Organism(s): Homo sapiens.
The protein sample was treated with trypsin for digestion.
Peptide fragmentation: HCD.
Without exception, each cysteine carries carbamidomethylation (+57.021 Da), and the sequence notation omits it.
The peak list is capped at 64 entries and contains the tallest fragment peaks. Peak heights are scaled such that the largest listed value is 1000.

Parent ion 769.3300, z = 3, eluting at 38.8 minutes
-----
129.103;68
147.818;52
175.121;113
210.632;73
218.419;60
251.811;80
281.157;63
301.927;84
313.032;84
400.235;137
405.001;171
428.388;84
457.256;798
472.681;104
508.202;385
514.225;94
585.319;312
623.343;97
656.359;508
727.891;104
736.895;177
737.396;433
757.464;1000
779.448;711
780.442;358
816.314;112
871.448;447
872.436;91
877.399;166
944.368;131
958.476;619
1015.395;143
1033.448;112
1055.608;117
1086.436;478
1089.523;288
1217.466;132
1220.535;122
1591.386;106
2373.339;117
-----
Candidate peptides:
1) QDEEPSEEAAMMSSQAQGPQR | 0.99
Molecular formula: C90H144N28O39S2; Monoisotopic mass: 2304.9587 Da; Error: +4.1 ppm; Organism: Homo sapiens; Order not shown by the fragments: Q1-E8, S14-Q15, P19-Q20
Peak identities: [(175.121, "y1+"), (400.235, "y3+"), (457.256, "y4+"), (585.319, "y5+"), (656.359, "y6+"), (871.448, "y8+"), (944.368, "b8+"), (958.476, "y9+"), (1015.395, "b9+"), (1086.436, "b10+"), (1089.523, "y10+"), (1217.466, "b11+")]